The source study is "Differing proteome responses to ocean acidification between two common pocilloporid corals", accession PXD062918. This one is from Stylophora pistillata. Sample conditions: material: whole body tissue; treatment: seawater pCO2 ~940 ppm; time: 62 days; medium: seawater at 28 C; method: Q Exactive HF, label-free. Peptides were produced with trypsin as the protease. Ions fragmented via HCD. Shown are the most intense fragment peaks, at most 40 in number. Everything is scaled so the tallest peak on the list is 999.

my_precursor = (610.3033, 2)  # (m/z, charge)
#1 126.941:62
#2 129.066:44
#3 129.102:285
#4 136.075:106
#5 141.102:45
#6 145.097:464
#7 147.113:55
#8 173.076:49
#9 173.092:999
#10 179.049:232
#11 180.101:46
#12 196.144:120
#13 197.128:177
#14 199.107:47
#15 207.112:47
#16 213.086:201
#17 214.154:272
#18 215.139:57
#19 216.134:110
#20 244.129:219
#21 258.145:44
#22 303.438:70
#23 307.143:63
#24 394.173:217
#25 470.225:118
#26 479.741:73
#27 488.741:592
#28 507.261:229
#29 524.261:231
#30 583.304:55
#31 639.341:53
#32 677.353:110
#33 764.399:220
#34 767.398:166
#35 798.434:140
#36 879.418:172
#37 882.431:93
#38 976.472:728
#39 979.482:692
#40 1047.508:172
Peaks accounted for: y1+ (179.049); y2+ (307.143); y3+ (394.173); y4+ (507.261); y6+ (677.353); y7+ (764.399); y8+ (879.418); y9+ (976.472); y9++ (488.741); y10+ (1047.508); y10++ (524.261); b2+ (173.092); b3+ (244.129); y9-H2O++ (479.741); a2+ (145.097); a3+ (216.134); internal PD (213.086); internal SGL (258.145); internal PDSGL (470.225); internal PDSGLL (583.304)
Sequences that fit:
1. TAAPDSGLLSKC(cam)	99%
Precursor error: +0.5 ppm
Matched intensity: 67%
Backbone bonds with an ion: 9 of 11
Protein's organism: Stylophora pistillata
Precursor neutral mass: 1218.592 Da